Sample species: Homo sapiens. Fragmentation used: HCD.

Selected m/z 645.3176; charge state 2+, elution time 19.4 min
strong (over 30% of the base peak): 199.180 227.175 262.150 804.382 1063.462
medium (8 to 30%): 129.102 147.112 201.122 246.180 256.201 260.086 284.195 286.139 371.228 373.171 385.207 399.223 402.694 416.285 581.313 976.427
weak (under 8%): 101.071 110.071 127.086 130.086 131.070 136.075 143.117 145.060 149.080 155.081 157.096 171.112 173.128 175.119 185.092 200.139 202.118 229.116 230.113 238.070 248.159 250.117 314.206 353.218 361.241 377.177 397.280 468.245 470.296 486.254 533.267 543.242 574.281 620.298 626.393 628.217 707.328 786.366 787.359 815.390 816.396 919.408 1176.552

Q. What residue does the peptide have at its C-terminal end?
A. Arginine, written R.

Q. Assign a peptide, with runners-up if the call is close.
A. ILSGDPSSGVDSR, 99%

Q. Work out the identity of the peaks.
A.
| m/z | ion |
|---|---|
| 129.10 | internal GV-CO |
| 145.06 | internal SG |
| 157.10 | internal GV |
| 173.13 | internal LS-CO |
| 175.12 | y1 |
| 185.09 | internal PS |
| 199.18 | a2 |
| 201.12 | internal LS |
| 227.18 | b2 |
| 260.09 | internal SGD |
| 262.15 | y2 |
| 314.21 | b3 |
| 353.22 | b4-H2O |
| 371.23 | b4 |
| 373.17 | internal LSGD |
| 377.18 | y3 |
| 402.69 | y8++ |
| 468.25 | b5-H2O |
| 486.25 | b5 |
| 533.27 | y5 |
| 543.24 | internal PSSGVD |
| 620.30 | y6 |
| 707.33 | y7 |
| 786.37 | y8-H2O |
| 787.36 | y8-NH3 |
| 804.38 | y8 |
| 919.41 | y9 |
| 976.43 | y10 |
| 1063.46 | y11 |
| 1176.55 | y12 |

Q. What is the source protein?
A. Dual E2 ubiquitin-conjugating enzyme/E3 ubiquitin-protein ligase BIRC6 (BIRC6, Q9NR09), residues 438 to 450.

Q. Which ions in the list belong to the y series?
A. y1, y2, y3, y5, y6, y7, y8, y9, y10, y11 and y12.

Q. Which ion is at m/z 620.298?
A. Peak m/z 620.298 -> y6: the last 6 residues (SGVDSR), charge 1+.

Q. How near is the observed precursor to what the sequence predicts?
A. That is an error of -4.1 ppm, since the calculated m/z is 645.3202.